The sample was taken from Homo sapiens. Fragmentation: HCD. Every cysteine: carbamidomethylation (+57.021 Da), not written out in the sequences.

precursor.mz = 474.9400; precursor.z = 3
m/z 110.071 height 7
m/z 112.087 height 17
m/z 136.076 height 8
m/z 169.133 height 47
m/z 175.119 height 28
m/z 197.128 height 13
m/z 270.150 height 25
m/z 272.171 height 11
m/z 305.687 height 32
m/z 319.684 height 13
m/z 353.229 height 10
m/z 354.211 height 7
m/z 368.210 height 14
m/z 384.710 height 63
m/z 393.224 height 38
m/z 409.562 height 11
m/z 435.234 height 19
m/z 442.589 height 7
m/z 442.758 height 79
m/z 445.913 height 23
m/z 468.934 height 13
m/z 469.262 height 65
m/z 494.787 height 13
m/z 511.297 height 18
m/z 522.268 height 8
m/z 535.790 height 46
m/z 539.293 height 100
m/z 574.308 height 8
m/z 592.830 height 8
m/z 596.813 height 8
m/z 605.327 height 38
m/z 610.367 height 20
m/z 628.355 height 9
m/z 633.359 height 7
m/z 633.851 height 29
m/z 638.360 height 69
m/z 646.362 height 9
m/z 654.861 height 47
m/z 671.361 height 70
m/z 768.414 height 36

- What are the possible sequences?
  PVRGEVPPRYPR
Estimated confidence: 90%

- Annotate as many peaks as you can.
  112.09 immonium R-NH3; 136.08 immonium Y; 169.13 a2; 175.12 y1; 197.13 b2; 270.15 b5^2; 272.17 y2; 319.68 b6^2; 353.23 b3; 368.21 b7^2; 384.71 y6-NH3^2; 393.22 y6^2; 409.56 y10^3; 435.23 y3; 442.59 y11^3; 442.76 y7^2; 468.93 parent-H2O^3; 469.26 parent-NH3^3; 494.79 b9^2; 511.30 a5; 522.27 b5-NH3; 535.79 y9^2; 539.29 b5; 574.31 y4-NH3; 605.33 y10-NH3^2; 610.37 a6; 638.36 b6; 654.86 y11-NH3^2; 671.36 y5-NH3; 768.41 y6-NH3